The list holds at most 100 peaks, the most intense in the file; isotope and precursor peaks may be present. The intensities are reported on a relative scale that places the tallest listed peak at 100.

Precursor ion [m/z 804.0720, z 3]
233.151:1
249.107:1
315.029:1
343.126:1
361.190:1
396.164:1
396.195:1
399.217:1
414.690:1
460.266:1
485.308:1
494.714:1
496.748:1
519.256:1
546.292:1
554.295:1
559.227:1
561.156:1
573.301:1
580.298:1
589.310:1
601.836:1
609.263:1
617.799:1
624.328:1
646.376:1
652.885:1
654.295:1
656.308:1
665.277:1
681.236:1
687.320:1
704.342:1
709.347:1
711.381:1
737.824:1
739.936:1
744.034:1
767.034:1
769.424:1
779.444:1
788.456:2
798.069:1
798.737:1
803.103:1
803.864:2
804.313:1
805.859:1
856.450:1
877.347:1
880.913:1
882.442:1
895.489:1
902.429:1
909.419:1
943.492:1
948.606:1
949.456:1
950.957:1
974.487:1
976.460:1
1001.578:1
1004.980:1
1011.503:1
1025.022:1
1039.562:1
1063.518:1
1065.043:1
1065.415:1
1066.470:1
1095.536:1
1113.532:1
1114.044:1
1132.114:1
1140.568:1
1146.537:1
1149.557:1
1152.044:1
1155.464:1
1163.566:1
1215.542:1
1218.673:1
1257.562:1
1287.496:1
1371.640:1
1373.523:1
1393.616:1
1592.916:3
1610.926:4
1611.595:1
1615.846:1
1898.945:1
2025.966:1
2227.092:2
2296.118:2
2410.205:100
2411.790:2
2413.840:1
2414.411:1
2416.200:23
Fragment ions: 519.26 = y4, 656.31 = y5 +H, 1163.57 = y9, 617.80 = y10++ +A, 1371.64 = y11 +H, 880.91 = y14++ +EFL, 949.46 = y15++ +H, 2025.97 = y16 +Q, 1113.53 = y18++ +TV, 1039.56 = b9, 624.33 = b11++ +HA, 414.69 = y6-H2O++, 1146.54 = y9-NH3, 1004.98 = y16-NH3++, 1140.57 = y19-NH3++, 580.30 = b10-NH3++, 798.07 = precursor-H2O+++, 2410.21 = precursor
Peptide: IATVQHEFLHALGFW[+3.9949]HEQSR (30%)
Neutral mass: 2409.194 Da

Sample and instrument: The sample was obtained from Mus musculus. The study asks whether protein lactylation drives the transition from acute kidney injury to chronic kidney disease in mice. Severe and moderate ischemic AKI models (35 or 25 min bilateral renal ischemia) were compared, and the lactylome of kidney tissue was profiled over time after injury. Experimental condition: material: kidney. The peptides result from digestion with trypsin. Acquisition was done on timsTOF Pro. Fragment m/z values are singly charged equivalents where a charge could be assigned, and as recorded otherwise.